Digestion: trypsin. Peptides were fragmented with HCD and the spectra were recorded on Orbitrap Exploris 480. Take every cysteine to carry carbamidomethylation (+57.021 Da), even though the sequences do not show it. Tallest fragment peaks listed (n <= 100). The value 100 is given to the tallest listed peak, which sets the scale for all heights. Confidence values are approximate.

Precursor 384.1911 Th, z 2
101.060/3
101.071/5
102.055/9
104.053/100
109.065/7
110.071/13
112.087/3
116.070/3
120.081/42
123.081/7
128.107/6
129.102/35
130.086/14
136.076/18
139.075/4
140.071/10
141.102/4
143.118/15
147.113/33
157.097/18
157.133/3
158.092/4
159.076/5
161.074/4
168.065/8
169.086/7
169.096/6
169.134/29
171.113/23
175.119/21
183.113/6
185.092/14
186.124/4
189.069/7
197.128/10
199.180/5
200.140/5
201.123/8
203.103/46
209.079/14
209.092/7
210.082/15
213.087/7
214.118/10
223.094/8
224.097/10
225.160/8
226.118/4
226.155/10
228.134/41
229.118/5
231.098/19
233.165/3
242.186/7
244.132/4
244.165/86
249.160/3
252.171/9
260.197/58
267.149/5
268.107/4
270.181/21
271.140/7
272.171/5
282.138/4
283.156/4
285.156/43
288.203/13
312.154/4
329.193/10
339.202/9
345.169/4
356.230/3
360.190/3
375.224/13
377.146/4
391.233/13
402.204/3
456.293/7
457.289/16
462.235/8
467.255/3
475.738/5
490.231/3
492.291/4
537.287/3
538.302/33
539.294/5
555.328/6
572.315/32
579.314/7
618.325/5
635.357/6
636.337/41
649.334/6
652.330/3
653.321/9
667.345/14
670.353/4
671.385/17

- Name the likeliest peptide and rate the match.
  MGGFN(deam)LK 99%

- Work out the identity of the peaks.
  104.053 [immonium M], 120.081 [immonium F], 129.102 [y1-18], 130.086 [y1-17], 147.113 [y1], 161.074 [a2], 189.069 [b2], 242.186 [y2-18], 260.197 [y2], 375.224 [y3], 377.146 [int. GGFN(deam)], 579.314 [y5], 636.337 [y6]

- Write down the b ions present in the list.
  b2.

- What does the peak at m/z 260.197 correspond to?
  m/z 260.197 is labelled y2, which refers to the last 2 residues (LK), charge 1+.

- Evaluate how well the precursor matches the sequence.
  By calculation the m/z is 384.1915, which means an error of -0.9 ppm.